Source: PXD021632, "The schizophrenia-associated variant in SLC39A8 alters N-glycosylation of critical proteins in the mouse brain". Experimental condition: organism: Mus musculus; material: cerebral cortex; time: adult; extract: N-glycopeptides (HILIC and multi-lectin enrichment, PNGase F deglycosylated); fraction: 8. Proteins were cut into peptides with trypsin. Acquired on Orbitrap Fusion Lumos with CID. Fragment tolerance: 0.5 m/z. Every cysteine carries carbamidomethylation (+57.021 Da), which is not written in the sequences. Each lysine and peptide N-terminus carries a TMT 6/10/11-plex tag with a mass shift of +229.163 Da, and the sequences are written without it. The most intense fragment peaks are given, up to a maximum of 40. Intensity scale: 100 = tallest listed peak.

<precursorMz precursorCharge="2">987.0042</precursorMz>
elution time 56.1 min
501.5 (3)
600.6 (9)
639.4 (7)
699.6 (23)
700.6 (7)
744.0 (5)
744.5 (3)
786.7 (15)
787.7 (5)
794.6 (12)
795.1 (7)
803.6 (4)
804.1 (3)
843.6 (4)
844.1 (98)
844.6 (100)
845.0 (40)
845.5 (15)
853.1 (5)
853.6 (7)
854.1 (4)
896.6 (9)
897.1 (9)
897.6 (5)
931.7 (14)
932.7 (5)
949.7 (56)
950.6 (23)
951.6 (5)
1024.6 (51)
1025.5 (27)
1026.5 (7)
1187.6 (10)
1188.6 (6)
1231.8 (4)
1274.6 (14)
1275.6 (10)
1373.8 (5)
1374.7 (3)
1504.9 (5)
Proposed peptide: LSAVVSYPNADSATVSY 90%
PTMs: only the fixed ones
Monoisotopic mass: 1971.9992 Da
Mass error: -2.7 ppm
Backbone bonds with an ion: 7 of 16
Order taken from the database: L1-A3, P8-A10, D11-A13, T14-Y17
Labelled peaks: 949.7: b7, 1024.6: y10, 1025.5: y10 iso1, 950.6: b7 iso1, 699.6: b5, 786.7: b6, 1274.6: y12, 931.7: b7-H2O, 1187.6: y11, 1275.6: y12 iso1, 600.6: b4, 700.6: b5 iso1, 1188.6: y11 iso1, 1373.8: y13, 1504.9: b13, 787.7: b6 iso1, 1231.8: b10, 501.5: b3, 1374.7: y13 iso1